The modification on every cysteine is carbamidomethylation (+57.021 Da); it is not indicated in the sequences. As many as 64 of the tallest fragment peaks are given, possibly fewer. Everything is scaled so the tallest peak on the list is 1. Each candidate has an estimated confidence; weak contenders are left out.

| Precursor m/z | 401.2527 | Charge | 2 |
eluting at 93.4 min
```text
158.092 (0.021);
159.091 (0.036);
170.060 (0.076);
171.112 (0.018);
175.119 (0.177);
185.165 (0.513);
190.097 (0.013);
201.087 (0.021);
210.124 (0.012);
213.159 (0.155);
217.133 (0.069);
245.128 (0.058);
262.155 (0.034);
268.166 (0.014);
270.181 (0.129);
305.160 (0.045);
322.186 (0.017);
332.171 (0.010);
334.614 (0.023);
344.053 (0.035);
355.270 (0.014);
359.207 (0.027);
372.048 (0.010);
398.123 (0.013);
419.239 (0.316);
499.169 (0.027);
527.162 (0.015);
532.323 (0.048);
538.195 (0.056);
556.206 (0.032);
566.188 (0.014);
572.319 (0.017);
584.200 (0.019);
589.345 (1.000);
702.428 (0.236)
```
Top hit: VLGLPFR [0.99]
PTMs: none | Chemical formula: C39H64N10O8 | Calculated mass: 800.4909 Da | Error: -0.0 ppm | Bonds covered: 6 of 6 | Source protein: Argininosuccinate lyase (argH, Q5LXC0) | Residues: 382-388 | Organism: Ruegeria pomeroyi | Order not fixed by the main ion series: none
Fragment annotation: 589.345 = y5 | 185.165 = a2 | 419.239 = y3 | 702.428 = y6 | 175.119 = y1 | 213.159 = b2 | 270.181 = b3 | 217.133 = PF-CO internal | 245.128 = PF internal | 532.323 = y4 | 305.160 = y2-NH3 | 158.092 = y1-NH3 | 171.112 = LG internal | 322.186 = y2 | 572.319 = y5-NH3 | 268.166 = GLP internal

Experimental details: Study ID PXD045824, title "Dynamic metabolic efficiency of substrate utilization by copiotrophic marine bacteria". The study's record names Alteromonas macleodii and Ruegeria pomeroyi DSS-3. The sample: strain: DSS-3; material: cells; medium: glucose + acetate. Proteins were proteolysed with trypsin. Instrument = Orbitrap Fusion.